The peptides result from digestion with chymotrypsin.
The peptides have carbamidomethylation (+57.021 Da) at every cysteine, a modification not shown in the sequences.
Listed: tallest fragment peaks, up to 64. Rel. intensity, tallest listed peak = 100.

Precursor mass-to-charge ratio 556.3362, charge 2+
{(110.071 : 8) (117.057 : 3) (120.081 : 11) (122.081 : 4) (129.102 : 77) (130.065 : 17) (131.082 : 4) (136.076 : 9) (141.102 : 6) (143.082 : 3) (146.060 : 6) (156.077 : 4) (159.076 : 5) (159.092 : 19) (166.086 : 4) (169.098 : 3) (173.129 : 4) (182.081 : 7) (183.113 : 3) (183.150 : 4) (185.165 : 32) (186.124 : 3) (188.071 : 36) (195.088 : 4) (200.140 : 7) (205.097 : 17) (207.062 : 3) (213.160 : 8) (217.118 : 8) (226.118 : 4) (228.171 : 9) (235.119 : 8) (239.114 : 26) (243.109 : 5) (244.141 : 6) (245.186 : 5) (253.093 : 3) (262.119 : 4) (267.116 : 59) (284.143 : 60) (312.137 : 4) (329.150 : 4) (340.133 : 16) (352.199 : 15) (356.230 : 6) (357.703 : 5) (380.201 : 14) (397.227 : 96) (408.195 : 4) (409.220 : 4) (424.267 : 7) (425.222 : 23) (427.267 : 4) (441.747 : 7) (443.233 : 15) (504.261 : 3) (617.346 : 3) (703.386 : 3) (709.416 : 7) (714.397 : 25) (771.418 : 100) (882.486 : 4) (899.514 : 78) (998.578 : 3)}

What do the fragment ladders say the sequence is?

The precursor at m/z 556.3362 with charge 2+ has a neutral mass of 1110.658 Da.

Take water plus a proton (19.018) as the start and read the y series from the C-terminus:
y2 217.118: +198.100 = a mass that would fit P + T
y4 504.261: +287.143 = a mass that would fit M + R, or T + W
y5 617.346: +113.085 = L/I
y6 714.397: +97.051 = P
y7 771.418: +57.021 = G
y8 899.514: +128.096 = K
y9 998.578: +99.064 = V
Gap from the last y ion to MH+: 113.09 = L/I

That gives LVKGPL(287.143 Da)(198.100 Da); these steps do not settle the rest. Any L could be I.

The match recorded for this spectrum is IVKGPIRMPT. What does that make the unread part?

RM accounts for the 287.143 gap (calc. 287.142).
PT accounts for the 198.100 gap (calc. 198.100).
Peptide mass: 1110.658 Da (calculated).

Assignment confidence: 99%
What each peak is:
217.118	y2
504.261	y4
617.346	y5
714.397	y6
357.703	y6²⁺
771.418	y7
899.514	y8
998.578	y9
213.160	b2
882.486	y8-NH3
441.747	y8-NH3²⁺
185.165	a2
424.267	int. GPIR